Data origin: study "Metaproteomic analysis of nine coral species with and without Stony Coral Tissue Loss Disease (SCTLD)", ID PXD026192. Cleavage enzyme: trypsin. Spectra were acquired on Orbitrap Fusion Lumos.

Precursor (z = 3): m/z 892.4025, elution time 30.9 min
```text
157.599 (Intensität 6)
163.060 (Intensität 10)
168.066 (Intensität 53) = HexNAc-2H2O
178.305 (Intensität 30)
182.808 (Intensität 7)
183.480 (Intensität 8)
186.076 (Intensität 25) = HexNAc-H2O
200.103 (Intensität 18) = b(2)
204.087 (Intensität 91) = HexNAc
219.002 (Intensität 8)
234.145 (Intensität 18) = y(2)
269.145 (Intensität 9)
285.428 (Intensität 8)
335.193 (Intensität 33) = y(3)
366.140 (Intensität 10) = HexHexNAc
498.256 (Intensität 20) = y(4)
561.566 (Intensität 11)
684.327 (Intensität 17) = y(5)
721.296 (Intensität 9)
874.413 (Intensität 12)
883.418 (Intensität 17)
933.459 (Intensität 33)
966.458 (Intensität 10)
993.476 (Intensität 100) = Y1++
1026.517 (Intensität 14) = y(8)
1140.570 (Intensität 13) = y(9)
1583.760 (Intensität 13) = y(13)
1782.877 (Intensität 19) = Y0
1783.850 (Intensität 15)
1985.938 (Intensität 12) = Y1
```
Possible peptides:
* AQN[Glycan:HexNAc2Hex3]DTINKDVWYTSK (confidence 0.90)
Modified residues: an N-glycan of composition HexNAc2Hex3 on N3
Calculated monoisotopic mass: 2674.1756 Da
Precursor mass error: +3.7 ppm
Bonds covered: 7 of 14
Measured neutral mass: 2674.186 Da